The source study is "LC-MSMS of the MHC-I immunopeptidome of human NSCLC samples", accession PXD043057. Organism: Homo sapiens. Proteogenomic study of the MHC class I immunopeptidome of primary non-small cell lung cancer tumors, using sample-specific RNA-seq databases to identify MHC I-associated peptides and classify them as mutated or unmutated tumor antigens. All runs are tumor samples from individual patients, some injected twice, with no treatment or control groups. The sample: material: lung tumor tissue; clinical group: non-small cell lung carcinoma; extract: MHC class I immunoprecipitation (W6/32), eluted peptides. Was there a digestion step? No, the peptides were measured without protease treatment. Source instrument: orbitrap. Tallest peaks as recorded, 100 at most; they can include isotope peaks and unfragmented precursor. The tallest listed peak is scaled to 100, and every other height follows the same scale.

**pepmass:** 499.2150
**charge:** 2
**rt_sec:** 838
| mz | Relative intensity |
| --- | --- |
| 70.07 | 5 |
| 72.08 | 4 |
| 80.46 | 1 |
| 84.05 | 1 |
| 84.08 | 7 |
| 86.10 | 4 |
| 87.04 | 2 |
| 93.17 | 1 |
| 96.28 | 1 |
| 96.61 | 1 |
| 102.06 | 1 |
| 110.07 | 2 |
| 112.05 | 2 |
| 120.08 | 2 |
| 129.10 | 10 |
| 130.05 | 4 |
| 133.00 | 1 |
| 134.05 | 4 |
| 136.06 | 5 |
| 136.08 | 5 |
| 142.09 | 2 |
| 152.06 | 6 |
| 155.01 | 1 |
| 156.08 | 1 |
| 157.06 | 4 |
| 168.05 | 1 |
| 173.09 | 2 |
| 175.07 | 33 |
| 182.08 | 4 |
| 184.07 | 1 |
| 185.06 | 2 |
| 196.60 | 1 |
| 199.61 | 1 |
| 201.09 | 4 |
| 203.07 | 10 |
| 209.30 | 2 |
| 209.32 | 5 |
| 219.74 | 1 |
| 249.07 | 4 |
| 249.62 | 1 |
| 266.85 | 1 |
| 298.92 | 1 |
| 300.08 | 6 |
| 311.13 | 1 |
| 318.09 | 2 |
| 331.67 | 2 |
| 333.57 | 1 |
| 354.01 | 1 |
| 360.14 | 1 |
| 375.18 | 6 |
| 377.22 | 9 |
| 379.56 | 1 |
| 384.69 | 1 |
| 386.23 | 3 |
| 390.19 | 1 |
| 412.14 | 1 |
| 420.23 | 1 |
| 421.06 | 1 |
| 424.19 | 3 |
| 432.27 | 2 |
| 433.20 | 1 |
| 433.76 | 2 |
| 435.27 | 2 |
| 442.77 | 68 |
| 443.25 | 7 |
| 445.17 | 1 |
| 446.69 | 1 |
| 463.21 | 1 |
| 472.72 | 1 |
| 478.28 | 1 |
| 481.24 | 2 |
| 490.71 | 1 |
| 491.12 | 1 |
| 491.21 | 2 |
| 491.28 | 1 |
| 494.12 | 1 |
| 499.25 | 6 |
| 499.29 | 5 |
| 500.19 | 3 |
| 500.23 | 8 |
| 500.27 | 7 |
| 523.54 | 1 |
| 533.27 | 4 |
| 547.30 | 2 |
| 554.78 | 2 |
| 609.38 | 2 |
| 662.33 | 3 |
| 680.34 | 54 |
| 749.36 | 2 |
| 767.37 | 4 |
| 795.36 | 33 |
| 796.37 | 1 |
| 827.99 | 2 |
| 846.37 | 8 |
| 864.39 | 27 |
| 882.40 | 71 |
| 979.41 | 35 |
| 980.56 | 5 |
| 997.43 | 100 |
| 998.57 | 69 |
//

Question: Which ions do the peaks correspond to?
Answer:
134.05,y1
249.07,y2
533.27,y4
680.34,y5
795.36,y6
882.40,y7
203.07,b2
318.09,b3
749.36,b6
375.18,b6++
864.39,b7
360.14,y3-NH3
662.33,y5-H2O
331.67,y5-H2O++
185.06,b2-H2O
300.08,b3-H2O
846.37,b7-H2O
175.07,a2
490.71,p-NH3++
997.43,p
432.27,internal-FRK
547.30,internal-DFRK
84.08,K-NH3 immonium
120.08,F immonium
796.37,y6 isotope

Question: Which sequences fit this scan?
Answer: DSDFRKDD [very strong, 99%]

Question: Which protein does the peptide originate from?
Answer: Vezatin (VEZT, Q9HBM0), residues 553 to 560.

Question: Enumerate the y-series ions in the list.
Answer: y1, y2, y4, y5, y6 and y7.

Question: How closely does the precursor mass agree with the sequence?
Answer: Compared with the calculated m/z (499.2147), the error amounts to +0.6 ppm.